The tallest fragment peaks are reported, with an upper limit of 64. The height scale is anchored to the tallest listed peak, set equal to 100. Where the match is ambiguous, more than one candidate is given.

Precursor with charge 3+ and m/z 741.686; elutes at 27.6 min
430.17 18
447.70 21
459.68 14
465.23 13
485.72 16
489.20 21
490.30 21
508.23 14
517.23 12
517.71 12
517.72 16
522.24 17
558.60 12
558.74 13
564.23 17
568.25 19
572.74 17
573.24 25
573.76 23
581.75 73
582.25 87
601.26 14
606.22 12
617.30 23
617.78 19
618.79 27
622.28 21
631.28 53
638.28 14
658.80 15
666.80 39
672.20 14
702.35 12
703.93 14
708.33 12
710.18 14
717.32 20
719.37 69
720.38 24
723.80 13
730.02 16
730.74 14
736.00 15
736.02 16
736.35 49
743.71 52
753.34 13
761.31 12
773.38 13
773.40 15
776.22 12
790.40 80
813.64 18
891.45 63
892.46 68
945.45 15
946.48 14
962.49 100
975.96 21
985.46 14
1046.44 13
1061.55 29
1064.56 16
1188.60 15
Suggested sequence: WSPHHNC[Propionamide]TQVATANDTTLR
Reliability: high
Mods: propionamide on C7
Theoretical neutral mass: 2222.0287 Da
Matched intensity: 54%
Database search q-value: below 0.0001
Protein match: EARP and GARP complex-interacting protein 1 (EIPR1, Q53HC9)
Position in protein: 192-210
Species: Homo sapiens
Order not fixed by the main ion series: W1-H4, H5-T8, N14-D15, T16-R19
Peak labels: 490.30 y4, 719.37 y6, 790.40 y7, 891.45 y8, 962.49 y9, 1061.55 y10, 508.23 b4, 517.71 b8^2, 581.75 b9^2, 631.28 b10^2, 666.80 b11^2, 717.32 b12^2, 702.35 y6-17, 773.38 y7-17, 945.45 y9-17, 572.74 b9-18^2, 573.24 b9-17^2, 622.28 b10-18^2, 708.33 b12-18^2, 736.00 parent-17^3, 761.31 int PHHNC[Propionamide]T, 582.25 b9^2+i, 892.46 y8+i

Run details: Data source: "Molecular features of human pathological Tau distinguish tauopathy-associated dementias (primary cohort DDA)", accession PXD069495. The sample was obtained from Homo sapiens. Digest: trypsin. Run on timsTOF Pro.